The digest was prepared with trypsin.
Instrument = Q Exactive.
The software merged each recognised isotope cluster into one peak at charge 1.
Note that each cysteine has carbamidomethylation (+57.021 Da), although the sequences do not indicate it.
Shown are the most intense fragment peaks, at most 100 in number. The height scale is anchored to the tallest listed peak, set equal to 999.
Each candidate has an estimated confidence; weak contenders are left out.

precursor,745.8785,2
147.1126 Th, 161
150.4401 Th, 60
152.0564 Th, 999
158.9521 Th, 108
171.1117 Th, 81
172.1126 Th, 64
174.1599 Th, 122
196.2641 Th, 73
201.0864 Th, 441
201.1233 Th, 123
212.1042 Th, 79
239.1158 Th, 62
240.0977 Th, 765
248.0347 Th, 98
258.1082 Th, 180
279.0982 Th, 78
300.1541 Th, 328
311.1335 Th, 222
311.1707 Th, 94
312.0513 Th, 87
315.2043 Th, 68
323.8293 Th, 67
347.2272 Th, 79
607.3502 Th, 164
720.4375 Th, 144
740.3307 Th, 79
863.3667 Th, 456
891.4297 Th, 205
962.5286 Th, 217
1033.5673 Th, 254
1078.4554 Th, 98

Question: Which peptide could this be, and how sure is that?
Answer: {"EQAEANQILM(+15.99)SLK": "99%"}

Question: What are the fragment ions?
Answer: 147.11 -> y1; 347.23 -> y3; 607.35 -> y5; 720.44 -> y6; 962.53 -> y8; 1033.57 -> y9; 258.11 -> b2; 240.10 -> b2-H2O; 311.13 -> b3-H2O

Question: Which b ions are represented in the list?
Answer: b2.

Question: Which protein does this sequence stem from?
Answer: Importin N-terminal domain-containing protein (xpo-1, Q23089), residues 41 to 53.